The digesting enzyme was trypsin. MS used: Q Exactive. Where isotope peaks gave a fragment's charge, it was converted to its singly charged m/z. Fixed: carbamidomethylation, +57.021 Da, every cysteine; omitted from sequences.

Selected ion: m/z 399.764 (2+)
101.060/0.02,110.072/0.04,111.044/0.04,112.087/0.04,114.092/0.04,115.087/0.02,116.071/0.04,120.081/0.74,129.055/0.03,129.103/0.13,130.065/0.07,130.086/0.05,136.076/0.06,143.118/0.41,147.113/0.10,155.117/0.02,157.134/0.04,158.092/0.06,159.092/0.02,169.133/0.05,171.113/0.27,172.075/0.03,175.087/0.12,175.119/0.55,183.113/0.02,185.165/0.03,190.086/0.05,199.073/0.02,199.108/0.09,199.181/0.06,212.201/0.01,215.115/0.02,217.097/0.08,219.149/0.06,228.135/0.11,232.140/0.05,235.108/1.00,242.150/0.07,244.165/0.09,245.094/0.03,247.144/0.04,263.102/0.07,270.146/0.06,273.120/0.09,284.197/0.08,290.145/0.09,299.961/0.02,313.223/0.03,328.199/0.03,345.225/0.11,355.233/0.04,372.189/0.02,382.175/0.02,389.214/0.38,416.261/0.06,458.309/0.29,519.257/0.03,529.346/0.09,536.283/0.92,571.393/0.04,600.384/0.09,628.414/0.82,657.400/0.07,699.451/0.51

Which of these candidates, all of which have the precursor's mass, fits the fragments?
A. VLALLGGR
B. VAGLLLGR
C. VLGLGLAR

Result: B, VAGLLLGR. b and y ions that find a matching peak: 4 for A, 9 for B and 4 for C.

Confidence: very high
Labelled peaks: 175.119: y1; 232.140: y2; 345.225: y3; 458.309: y4; 571.393: y5; 628.414: y6; 699.451: y7; 171.113: b2; 228.135: b3; 158.092: y1-NH3; 215.115: y2-NH3; 328.199: y3-NH3; 143.118: a2; 242.150: internal AGL; 284.197: internal GLL; 355.233: internal AGLL; 112.087: imm R-NH3